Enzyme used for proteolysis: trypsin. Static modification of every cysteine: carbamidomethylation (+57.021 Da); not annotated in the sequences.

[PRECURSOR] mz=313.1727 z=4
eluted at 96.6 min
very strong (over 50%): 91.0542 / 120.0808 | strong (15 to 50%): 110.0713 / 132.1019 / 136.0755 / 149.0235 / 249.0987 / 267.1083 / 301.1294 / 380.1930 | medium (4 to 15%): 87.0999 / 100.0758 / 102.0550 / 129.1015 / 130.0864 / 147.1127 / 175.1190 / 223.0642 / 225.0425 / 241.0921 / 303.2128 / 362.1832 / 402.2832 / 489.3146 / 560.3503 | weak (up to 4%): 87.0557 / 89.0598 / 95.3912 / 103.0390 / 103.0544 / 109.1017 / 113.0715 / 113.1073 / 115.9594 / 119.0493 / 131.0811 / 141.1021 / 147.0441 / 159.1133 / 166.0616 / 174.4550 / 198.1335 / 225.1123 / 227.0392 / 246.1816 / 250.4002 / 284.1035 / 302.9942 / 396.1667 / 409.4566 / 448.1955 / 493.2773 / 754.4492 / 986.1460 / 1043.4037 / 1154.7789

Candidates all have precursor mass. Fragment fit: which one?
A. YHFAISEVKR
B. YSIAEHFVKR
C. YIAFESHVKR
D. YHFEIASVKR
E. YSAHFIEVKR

The answer is D, YHFEIASVKR. Matched ions (b and y): 5 for A, 3 for B, 3 for C, 7 for D and 3 for E.

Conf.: 99%
Peak assignments:
- E immonium, 102.0550
- H immonium, 110.0713
- F immonium, 120.0808
- Y immonium, 136.0755
- y1, 175.1190
- b2, 301.1294
- y2, 303.2128
- y3, 402.2832
- b3, 448.1955
- y4, 489.3146
- y5, 560.3503